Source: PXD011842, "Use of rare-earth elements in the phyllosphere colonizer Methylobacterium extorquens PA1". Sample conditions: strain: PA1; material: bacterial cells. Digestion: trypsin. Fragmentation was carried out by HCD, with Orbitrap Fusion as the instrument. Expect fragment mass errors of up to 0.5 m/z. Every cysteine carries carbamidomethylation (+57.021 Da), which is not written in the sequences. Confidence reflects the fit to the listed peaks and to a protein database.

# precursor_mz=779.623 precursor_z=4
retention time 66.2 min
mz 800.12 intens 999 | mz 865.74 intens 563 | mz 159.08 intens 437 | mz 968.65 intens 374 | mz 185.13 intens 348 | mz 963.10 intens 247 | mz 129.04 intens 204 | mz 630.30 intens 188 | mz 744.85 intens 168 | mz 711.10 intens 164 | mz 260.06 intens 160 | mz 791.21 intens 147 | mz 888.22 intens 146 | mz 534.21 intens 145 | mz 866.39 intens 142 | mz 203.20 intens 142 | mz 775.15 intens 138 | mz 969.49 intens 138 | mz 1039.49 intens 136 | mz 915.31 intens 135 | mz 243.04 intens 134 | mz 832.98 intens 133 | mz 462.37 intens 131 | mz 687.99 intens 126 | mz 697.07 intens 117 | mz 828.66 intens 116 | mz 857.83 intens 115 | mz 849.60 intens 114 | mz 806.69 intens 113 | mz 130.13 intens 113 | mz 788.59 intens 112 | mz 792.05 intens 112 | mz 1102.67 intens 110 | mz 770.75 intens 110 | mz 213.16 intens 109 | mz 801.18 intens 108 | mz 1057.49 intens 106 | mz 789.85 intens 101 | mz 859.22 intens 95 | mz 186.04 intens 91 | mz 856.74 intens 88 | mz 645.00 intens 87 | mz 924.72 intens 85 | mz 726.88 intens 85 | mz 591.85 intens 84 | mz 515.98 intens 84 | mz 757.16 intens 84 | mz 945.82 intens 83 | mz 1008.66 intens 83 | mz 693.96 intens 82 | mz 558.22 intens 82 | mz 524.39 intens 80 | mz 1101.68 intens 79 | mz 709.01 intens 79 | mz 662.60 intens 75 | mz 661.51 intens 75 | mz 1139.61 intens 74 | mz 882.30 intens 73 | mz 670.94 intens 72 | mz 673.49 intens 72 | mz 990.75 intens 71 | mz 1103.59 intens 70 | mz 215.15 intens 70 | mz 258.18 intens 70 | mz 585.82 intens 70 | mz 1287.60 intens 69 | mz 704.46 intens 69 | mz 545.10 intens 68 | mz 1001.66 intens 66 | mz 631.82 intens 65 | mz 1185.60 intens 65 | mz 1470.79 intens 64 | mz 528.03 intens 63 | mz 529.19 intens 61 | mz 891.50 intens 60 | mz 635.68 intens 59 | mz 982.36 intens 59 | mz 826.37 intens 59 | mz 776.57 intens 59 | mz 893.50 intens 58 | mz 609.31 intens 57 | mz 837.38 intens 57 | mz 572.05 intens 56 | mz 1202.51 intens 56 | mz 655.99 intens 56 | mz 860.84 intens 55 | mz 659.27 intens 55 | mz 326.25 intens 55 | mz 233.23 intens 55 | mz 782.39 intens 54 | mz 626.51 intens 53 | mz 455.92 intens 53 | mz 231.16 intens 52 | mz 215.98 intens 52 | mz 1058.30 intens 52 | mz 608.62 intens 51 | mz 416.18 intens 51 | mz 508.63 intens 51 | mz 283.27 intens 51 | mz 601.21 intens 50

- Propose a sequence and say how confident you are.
  LVELSKSDDNWVMPGKNYDSNNFSDLK
Conf.: secure, 99%

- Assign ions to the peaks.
  129.04 y1-H2O, 159.08 imm(W), 185.13 a2, 213.16 b2, 260.06 y2, 462.37 y4, 524.39 b5-H2O, 609.31 y5, 693.96 b12++, 775.15 precursor-H2O++++, 800.12 y14++, 837.38 y7, 865.74 y15++, 915.31 y16++, 968.65 y25+++, 1039.49 y9, 1101.68 b10, 1185.60 y10-NH3, 1202.51 y10

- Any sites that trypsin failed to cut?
  The count is 2, after K6 and K16.